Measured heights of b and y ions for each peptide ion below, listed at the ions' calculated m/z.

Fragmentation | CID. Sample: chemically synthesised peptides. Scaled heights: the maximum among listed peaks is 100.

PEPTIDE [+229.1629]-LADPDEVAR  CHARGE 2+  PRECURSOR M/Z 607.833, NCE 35
343.254 3 b1
345.224 5 y3
414.291 3 b2
474.267 26 y4
529.318 99 b3
686.347 100 y6
741.398 18 b5
801.374 2 y7
870.441 7 b6
872.411 5 y8
969.509 3 b7
1040.546 4 b8

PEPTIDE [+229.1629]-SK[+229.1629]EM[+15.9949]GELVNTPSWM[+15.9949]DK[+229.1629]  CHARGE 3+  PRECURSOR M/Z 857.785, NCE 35
376.276 19 y1
491.303 5 y2
504.755 32 y6²⁺
555.279 8 y7²⁺
568.805 11 b6²⁺
612.300 5 y8²⁺
625.347 30 b7²⁺
638.338 5 y3
674.881 46 b8²⁺
718.376 3 y10²⁺
731.902 41 b9²⁺
782.898 73 y11²⁺
803.503 14 b3
811.408 8 y12²⁺
824.417 27 y4
830.953 100 b11²⁺
874.469 3 b12²⁺
911.449 8 y5
950.538 3 b4
1007.560 5 b5
1008.502 59 y6
1041.026 3 b14²⁺
1098.540 22 b15²⁺
1109.550 16 y7
1136.602 5 b6
1223.593 19 y8
1249.686 3 b7
1348.755 5 b8
1462.798 3 b9
1563.845 8 b10
1564.788 5 y11

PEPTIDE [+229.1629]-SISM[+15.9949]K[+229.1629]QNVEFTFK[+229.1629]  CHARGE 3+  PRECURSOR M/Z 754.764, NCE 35
317.202 13 b1
376.276 47 y1
430.286 14 b2
511.309 8 b5²⁺
517.318 6 b3
523.344 37 y2
557.311 13 y7²⁺
575.339 23 b6²⁺
624.392 41 y3
632.360 43 b7²⁺
664.354 2 b4
681.894 70 b8²⁺
746.416 35 b9²⁺
771.460 65 y4
799.969 12 y9²⁺
819.950 43 b10²⁺
870.474 24 b11²⁺
873.487 7 y10²⁺
900.503 57 y5
917.003 23 y11²⁺
944.008 11 b12²⁺
973.545 12 y12²⁺
999.571 14 y6
1021.612 100 b5
1113.614 13 y7
1241.673 4 y8
1263.713 1 b7

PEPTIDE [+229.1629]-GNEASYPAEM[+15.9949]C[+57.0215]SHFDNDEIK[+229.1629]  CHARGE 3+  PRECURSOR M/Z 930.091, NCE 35
376.276 38 y1
489.360 25 y2
530.277 19 b3
601.314 19 b4
618.402 56 y3
623.817 25 y8²⁺
667.333 12 y9²⁺
688.346 31 b5
733.429 19 y4
747.348 12 y10²⁺
820.866 12 y11²⁺
840.353 25 b13²⁺
847.472 56 y5
851.410 100 b6
885.387 6 y12²⁺
913.887 12 b14²⁺
962.499 81 y6
969.432 38 y14²⁺
971.401 38 b15²⁺
1019.500 25 b8
1028.422 12 b16²⁺
1050.964 6 y15²⁺
1085.936 50 b17²⁺
1094.480 6 y16²⁺
1109.568 88 y7
1129.998 12 y17²⁺
1148.542 38 b9
1150.457 31 b18²⁺
1206.999 19 b19²⁺
1246.627 19 y8
1295.578 6 b10
1333.659 12 y9
1542.640 6 b12